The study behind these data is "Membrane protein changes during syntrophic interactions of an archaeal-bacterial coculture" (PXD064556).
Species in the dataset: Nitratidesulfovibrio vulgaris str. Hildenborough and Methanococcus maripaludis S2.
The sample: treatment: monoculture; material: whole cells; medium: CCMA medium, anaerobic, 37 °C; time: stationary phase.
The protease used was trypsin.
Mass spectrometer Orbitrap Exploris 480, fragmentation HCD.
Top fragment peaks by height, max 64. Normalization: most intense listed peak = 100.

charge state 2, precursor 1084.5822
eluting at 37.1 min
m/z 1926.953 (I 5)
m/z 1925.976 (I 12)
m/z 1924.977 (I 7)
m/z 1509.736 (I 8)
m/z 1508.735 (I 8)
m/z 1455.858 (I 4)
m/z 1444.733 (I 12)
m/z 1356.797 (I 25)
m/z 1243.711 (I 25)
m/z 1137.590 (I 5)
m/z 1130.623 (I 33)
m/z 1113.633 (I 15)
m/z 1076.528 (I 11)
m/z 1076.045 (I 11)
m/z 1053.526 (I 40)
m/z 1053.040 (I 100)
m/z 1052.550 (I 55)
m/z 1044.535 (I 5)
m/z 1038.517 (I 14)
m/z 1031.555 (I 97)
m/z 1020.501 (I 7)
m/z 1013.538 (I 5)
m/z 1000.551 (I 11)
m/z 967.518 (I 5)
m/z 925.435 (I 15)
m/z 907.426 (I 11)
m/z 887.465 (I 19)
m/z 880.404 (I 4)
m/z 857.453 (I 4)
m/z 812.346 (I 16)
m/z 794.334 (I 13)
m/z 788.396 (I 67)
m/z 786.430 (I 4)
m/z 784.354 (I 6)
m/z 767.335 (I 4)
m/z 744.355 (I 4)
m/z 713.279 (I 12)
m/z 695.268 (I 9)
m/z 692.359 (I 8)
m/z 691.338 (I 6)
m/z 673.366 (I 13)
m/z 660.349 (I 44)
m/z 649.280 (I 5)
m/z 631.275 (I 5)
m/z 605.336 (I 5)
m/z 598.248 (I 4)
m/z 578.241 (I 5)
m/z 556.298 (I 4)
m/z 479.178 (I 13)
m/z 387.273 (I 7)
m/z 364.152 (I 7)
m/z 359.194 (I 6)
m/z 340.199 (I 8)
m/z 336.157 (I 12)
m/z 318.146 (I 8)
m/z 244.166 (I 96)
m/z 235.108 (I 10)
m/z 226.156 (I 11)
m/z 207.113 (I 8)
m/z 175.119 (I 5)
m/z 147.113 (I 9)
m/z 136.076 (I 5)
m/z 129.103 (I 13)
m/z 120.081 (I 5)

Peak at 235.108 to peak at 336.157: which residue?
The residue mass of threonine (T) is 101.048, which matches the gap of 101.049.

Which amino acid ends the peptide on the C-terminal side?
The residue is lysine (K).

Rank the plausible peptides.
AYTFDDVLLVPNKSFVDPK
Probability: 90%
Other possibilities: nothing close

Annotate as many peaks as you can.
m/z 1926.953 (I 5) unassigned
m/z 1925.976 (I 12) b_17 isotope
m/z 1924.977 (I 7) b_17
m/z 1509.736 (I 8) unassigned
m/z 1508.735 (I 8) unassigned
m/z 1455.858 (I 4) y_13
m/z 1444.733 (I 12) unassigned
m/z 1356.797 (I 25) y_12
m/z 1243.711 (I 25) y_11
m/z 1137.590 (I 5) b_10
m/z 1130.623 (I 33) y_10
m/z 1113.633 (I 15) unassigned
m/z 1076.528 (I 11) unassigned
m/z 1076.045 (I 11) unassigned
m/z 1053.526 (I 40) unassigned
m/z 1053.040 (I 100) unassigned
m/z 1052.550 (I 55) unassigned
m/z 1044.535 (I 5) unassigned
m/z 1038.517 (I 14) b_9
m/z 1031.555 (I 97) y_9
m/z 1020.501 (I 7) b_9-H2O
m/z 1013.538 (I 5) y_9-H2O
m/z 1000.551 (I 11) unassigned
m/z 967.518 (I 5) y_17 2+
m/z 925.435 (I 15) b_8
m/z 907.426 (I 11) b_8-H2O
m/z 887.465 (I 19) unassigned
m/z 880.404 (I 4) unassigned
m/z 857.453 (I 4) unassigned
m/z 812.346 (I 16) b_7
m/z 794.334 (I 13) b_7-H2O
m/z 788.396 (I 67) unassigned
m/z 786.430 (I 4) unassigned
m/z 784.354 (I 6) a_7
m/z 767.335 (I 4) unassigned
m/z 744.355 (I 4) unassigned
m/z 713.279 (I 12) b_6
m/z 695.268 (I 9) b_6-H2O
m/z 692.359 (I 8) y_6
m/z 691.338 (I 6) unassigned
m/z 673.366 (I 13) internal PNKSFV
m/z 660.349 (I 44) unassigned
m/z 649.280 (I 5) unassigned
m/z 631.275 (I 5) unassigned
m/z 605.336 (I 5) y_5
m/z 598.248 (I 4) b_5
m/z 578.241 (I 5) unassigned
m/z 556.298 (I 4) unassigned
m/z 479.178 (I 13) internal TFDD
m/z 387.273 (I 7) unassigned
m/z 364.152 (I 7) internal TFD
m/z 359.194 (I 6) y_3
m/z 340.199 (I 8) internal PNK
m/z 336.157 (I 12) b_3
m/z 318.146 (I 8) b_3-H2O
m/z 244.166 (I 96) y_2
m/z 235.108 (I 10) b_2
m/z 226.156 (I 11) y_2-H2O
m/z 207.113 (I 8) a_2
m/z 175.119 (I 5) unassigned
m/z 147.113 (I 9) y_1
m/z 136.076 (I 5) imm(Y)
m/z 129.103 (I 13) y_1-H2O
m/z 120.081 (I 5) imm(F)

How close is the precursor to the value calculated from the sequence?
Calc. m/z 1084.5673, error +13.7 ppm.

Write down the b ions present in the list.
b2, b3, b5, b6, b7, b8, b9, b10 and b17.

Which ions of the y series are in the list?
y1, y2, y3, y5, y6, y9, y10, y11, y12, y13 and y17.